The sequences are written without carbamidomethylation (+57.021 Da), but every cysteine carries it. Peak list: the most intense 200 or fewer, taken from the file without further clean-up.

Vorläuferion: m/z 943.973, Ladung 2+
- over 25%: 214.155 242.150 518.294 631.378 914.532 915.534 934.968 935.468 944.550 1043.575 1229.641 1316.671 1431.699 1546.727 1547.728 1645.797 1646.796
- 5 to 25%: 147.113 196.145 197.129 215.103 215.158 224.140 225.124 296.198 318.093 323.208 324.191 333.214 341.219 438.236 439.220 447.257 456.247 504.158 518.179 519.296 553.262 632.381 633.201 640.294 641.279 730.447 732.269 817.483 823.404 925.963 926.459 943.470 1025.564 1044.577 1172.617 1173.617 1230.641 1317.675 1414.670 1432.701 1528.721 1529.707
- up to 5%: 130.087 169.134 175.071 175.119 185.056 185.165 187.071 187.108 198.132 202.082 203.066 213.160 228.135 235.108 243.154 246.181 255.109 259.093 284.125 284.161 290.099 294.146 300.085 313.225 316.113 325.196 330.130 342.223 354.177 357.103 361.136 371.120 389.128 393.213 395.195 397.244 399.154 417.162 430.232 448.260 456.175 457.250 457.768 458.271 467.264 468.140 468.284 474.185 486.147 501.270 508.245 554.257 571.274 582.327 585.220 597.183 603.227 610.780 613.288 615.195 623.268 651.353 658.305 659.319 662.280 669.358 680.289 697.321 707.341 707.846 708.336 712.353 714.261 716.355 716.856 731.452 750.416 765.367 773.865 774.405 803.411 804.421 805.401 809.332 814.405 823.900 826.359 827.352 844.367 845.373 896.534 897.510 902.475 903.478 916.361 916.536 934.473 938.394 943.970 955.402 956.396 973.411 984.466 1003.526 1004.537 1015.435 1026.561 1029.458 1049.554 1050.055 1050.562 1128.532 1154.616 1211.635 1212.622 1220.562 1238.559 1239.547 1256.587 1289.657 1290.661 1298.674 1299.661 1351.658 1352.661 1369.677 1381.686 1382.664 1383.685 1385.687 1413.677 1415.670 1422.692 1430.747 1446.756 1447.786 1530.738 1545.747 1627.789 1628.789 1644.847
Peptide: QIVDN(deam)SGEEPSVIANSVK
Certainty: confident
Mods: deamidation on N5 | Calculated monoisotopic mass: 1885.9269 Da | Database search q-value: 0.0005 | Order not shown by the fragments: Q1-I2
Identified fragments: 130.087 (y1-NH3), 147.113 (y1), 175.071 (N(deam)S-CO internal), 185.056 (N(deam)S-H2O internal), 185.165 (IV-CO internal), 187.071 (GE internal), 187.108 (SV internal), 202.082 (NS internal), 203.066 (N(deam)S internal), 213.160 (IV internal), 214.155 (a2), 215.103 (VD internal), 215.158 (a2 iso1), 224.140 (b2-H2O), 225.124 (b2-NH3), 242.150 (b2), 243.154 (b2 iso1), 246.181 (y2), 259.093 (EE internal), 284.161 (PSV internal), 300.085 (DN(deam)S-H2O internal), 313.225 (a3), 316.113 (GEE internal), 318.093 (DN(deam)S internal), 323.208 (b3-H2O), 324.191 (b3-NH3), 325.196 (b3-NH3 iso1), 330.130 (VDN(deam) internal), 333.214 (y3), 341.219 (b3), 342.223 (b3 iso1), 389.128 (N(deam)SGE internal), 397.244 (PSVI internal), 417.162 (VDN(deam)S internal), 430.232 (y4-NH3), 438.236 (b4-H2O), 439.220 (b4-NH3), 447.257 (y4), 448.260 (y4 iso1), 456.247 (b4), 457.250 (b4 iso1), 457.768 (y9++), 458.271 (y9++ iso1), 468.284 (PSVIA internal), 501.270 (y5-NH3), 518.294 (y5), 519.296 (y5 iso1), 553.262 (b5-H2O), 554.257 (b5-H2O iso1), 571.274 (b5), 582.327 (PSVIAN internal), 631.378 (y6), 632.381 (y6 iso1), 640.294 (b6-H2O), 641.279 (b6-NH3), 658.305 (b6), 659.319 (b6 iso1), 697.321 (b7-H2O), 707.341 (y14-H2O++), 707.846 (y14-H2O++ iso1), 708.336 (y14-H2O++ iso2), 716.355 (y14++), 716.856 (y14++ iso1), 730.447 (y7), 731.452 (y7 iso1), 773.865 (y15++), 817.483 (y8), 823.404 (y16++), 823.900 (y16++ iso1), 826.359 (b8-H2O), 827.352 (b8-H2O iso1), 844.367 (b8), 845.373 (b8 iso1), 897.510 (y9-NH3), 914.532 (y9), 915.534 (y9 iso1), 916.536 (y9 iso2), 934.968 (prec-H2O++), 935.468 (prec-H2O++ iso1), 943.970 (prec++), 955.402 (b9-H2O), 956.396 (b9-H2O iso1), 973.411 (b9), 1025.564 (y10-H2O), 1026.561 (y10-H2O iso1), 1043.575 (y10), 1044.577 (y10 iso1), 1154.616 (y11-H2O), 1172.617 (y11), 1173.617 (y11 iso1), 1211.635 (y12-H2O), 1212.622 (y12-NH3), 1229.641 (y12), 1230.641 (y12 iso1), 1238.559 (b12-H2O), 1239.547 (b12-H2O iso1), 1316.671 (y13), 1317.675 (y13 iso1), 1413.677 (y14-H2O), 1414.670 (y14-NH3), 1415.670 (y14-NH3 iso1), 1431.699 (y14), 1432.701 (y14 iso1), 1528.721 (y15-H2O), 1529.707 (y15-NH3), 1546.727 (y15), 1547.728 (y15 iso1), 1627.789 (y16-H2O), 1628.789 (y16-H2O iso1), 1645.797 (y16), 1646.796 (y16 iso1)

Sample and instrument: The sample derives from Photorhabdus laumondii. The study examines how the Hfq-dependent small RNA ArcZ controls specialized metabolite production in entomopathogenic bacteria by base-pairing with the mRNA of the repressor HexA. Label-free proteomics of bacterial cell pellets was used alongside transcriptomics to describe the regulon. Protease for the digest: trypsin. Analysis was carried out on Q Exactive.